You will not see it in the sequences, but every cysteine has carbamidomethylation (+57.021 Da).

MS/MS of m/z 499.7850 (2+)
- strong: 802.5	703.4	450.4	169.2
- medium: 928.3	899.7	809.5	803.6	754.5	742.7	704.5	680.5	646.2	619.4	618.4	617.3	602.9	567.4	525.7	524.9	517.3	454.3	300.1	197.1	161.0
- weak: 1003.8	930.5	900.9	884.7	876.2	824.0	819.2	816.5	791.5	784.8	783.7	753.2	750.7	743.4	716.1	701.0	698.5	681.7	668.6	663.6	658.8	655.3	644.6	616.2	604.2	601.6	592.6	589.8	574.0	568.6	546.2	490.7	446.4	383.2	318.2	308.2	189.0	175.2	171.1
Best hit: VPVGEATLGR
Conf.: 0.99
Competing matches: none
Modified residues: none
Molecular formula: C43H75N13O14
Calculated mass: 997.5556 Da
Precursor error: -0.2 ppm
Cleavages seen: 6 of 9
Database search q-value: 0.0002
From protein: ATP synthase subunit beta (atpD, P57124)
Neutral mass: 997.555 Da
Assigned peaks:
169.2: a(2)
175.2: y(1)
197.1: b(2)
446.4: y(4)
450.4: y(9)²⁺
454.3: a(5)
517.3: y(5)
703.4: y(7)
704.5: y(7) M+1
802.5: y(8)
803.6: y(8) M+1

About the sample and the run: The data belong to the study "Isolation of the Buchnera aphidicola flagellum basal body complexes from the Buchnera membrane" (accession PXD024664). The sample derives from Buchnera aphidicola str. APS (Acyrthosiphon pisum). Buchnera cells isolated from pea aphids, lysed (lysozyme, EDTA, Triton, DNase), pH 10, 5000g spins, 30,000g pellet in TET buffer; SDS-PAGE bands excised; C18 nanoLC-MS/MS on Orbitrap Fusion, HCD; SEQUEST/Proteome Discoverer. The sample: strain: APS (symbiont of Acyrthosiphon pisum); material: Buchnera cells isolated from pea aphids; host: Acyrthosiphon pisum line LSR1, 4th instar. enzyme=trypsin. Spectra were acquired on Orbitrap Fusion. Fragment tolerance: 0.5 m/z.